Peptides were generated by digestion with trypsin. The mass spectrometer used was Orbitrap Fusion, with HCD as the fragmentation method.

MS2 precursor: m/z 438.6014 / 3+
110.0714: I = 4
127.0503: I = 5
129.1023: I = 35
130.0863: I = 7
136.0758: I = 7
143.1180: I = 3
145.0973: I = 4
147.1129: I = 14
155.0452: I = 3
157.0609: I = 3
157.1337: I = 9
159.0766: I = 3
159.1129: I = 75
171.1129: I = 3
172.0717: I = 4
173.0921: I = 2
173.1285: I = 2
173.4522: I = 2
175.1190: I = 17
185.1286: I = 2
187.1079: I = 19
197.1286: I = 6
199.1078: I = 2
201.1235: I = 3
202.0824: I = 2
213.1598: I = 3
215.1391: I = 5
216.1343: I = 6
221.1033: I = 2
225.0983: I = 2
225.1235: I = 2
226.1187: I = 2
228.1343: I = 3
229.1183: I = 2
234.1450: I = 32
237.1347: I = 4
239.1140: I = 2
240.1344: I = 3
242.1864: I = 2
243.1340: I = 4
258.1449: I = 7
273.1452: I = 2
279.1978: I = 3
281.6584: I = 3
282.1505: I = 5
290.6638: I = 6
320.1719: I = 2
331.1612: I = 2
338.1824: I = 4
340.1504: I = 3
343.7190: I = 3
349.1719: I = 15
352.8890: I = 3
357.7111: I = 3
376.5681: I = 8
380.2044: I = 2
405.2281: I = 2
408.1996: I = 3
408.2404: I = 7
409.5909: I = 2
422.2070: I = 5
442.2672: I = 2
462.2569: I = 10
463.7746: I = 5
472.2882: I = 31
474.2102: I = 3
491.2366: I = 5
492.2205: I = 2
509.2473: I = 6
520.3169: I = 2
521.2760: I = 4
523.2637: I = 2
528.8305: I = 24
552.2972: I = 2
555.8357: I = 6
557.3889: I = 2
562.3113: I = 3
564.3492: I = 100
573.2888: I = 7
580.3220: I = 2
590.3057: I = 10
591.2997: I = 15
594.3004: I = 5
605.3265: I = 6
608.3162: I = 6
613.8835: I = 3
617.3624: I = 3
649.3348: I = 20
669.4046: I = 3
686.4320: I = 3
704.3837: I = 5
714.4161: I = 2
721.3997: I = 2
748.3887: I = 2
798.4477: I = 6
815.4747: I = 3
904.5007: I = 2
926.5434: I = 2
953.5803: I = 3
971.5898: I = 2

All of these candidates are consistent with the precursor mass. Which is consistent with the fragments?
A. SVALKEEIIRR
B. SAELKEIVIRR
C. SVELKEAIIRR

A

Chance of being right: 0.99
Ions assigned: 143.1180 internal VA-CO; 157.1337 internal AL-CO; 159.1129 a2; 171.1129 internal VA; 175.1190 y1; 185.1286 internal AL; 187.1079 b2; 215.1391 internal EI-CO; 225.1235 internal EI-H2O; 240.1344 b3-H2O; 242.1864 internal LK; 243.1340 internal EI; 258.1449 b3; 279.1978 y4²⁺; 343.7190 y5²⁺; 352.8890 y8³⁺; 376.5681 y9³⁺; 408.2404 y6²⁺; 409.5909 y10³⁺; 442.2672 internal ALKE; 463.7746 y7-NH3²⁺; 472.2882 y7²⁺; 520.3169 y8-NH3²⁺; 528.8305 y8²⁺; 555.8357 y9-NH3²⁺; 557.3889 y4; 564.3492 y9²⁺; 613.8835 y10²⁺; 669.4046 y5-NH3; 686.4320 y5; 798.4477 y6-NH3; 815.4747 y6; 926.5434 y7-NH3